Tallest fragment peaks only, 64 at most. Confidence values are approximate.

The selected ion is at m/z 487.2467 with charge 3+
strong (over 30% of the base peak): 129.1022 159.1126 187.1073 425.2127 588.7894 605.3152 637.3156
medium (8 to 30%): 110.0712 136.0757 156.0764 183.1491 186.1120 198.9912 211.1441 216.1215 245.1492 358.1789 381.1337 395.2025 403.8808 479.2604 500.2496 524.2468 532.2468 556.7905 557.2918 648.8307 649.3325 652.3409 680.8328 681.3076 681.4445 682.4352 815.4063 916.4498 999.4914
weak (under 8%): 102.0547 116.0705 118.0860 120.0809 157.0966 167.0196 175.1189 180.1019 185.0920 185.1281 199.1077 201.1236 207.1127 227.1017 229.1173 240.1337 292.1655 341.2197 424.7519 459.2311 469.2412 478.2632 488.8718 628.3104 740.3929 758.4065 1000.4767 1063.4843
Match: VSPLM[Oxidation]TYKEYGR
Match confidence: 0.99
Modified residues: oxidation on M5 | Molecular formula: C65H102N16O20S | Cleavages seen: 10 of 11 | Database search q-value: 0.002 | Observed mass: 1458.718 Da | Stretches of unproven order: Y10-G11
Ion assignments: {"175.1189": "y1", "395.2025": "y3", "524.2468": "y4", "652.3409": "y5", "815.4063": "y6", "916.4498": "y7", "1063.4843": "y8", "532.2468": "y8^2", "588.7894": "y9^2", "637.3156": "y10^2", "425.2127": "y10^3", "680.8328": "y11^2", "187.1073": "b2", "999.4914": "y8-64", "500.2496": "y8-64^2", "556.7905": "y9-64^2", "605.3152": "y10-64^2", "628.3104": "y10-18^2", "648.8307": "y11-64^2", "159.1126": "a2", "358.1789": "internal PLM[Oxidation]", "102.0547": "immonium E", "136.0757": "immonium Y", "557.2918": "y9-64^2 isotope", "649.3325": "y11-64^2 isotope"}

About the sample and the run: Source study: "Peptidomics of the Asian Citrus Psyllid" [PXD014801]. Sample organism: Diaphorina citri. Keep in mind that nobody digested this sample with a protease before measuring it. Spectra were acquired on Orbitrap Fusion Lumos.